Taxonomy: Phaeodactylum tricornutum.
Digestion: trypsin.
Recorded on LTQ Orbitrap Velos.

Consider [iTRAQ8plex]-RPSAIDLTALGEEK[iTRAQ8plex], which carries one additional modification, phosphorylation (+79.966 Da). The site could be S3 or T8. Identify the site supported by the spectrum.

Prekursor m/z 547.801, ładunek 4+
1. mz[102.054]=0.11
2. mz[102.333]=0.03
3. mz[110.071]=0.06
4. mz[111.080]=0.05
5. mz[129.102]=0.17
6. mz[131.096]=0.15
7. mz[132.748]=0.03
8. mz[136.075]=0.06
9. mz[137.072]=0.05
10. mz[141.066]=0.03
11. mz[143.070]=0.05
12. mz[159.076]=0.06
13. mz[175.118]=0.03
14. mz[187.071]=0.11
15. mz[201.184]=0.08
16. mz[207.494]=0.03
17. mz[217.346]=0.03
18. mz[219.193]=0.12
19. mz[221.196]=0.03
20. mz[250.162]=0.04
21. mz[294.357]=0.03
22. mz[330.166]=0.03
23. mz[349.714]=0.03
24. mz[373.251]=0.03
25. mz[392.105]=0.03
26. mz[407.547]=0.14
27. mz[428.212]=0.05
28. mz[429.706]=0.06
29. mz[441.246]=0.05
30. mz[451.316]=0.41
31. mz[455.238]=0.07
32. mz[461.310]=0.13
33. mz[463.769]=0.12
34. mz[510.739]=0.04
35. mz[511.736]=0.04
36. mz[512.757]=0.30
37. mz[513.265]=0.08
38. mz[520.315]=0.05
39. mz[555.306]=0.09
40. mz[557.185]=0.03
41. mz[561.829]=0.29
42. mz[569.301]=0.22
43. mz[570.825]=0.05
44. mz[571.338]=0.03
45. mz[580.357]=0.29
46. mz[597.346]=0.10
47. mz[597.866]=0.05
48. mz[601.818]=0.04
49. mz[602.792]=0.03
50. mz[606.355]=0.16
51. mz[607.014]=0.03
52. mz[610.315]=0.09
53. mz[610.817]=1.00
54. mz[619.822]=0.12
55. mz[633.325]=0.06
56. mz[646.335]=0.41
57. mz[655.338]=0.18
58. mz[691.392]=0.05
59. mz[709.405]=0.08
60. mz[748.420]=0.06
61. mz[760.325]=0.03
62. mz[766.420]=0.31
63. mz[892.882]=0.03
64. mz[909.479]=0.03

The modification lies on S3, hence [iTRAQ8plex]-RPS[Phospho]AIDLTALGEEK[iTRAQ8plex]. S3, not T8, is consistent with b5^2 at 455.238, b6^2 at 512.757 and b7^2 at 569.301.

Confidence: almost certain, 99%
Fragment assignments:
y1	451.32
y2	580.36
y3	709.41
y4	766.42
b1	461.31
b5	909.48
b5^2	455.24
b6^2	512.76
b7^2	569.30
b8^2	619.82
b9^2	655.34
y3-18	691.39
b4-98^2	349.71
b6-98^2	463.77
b7-98^2	520.32
b8-18^2	610.82
b9-98^2	606.36
b9-18^2	646.34
internal-GE-28	159.08
internal-GE	187.07
internal-DLT	330.17
Imm-E	102.05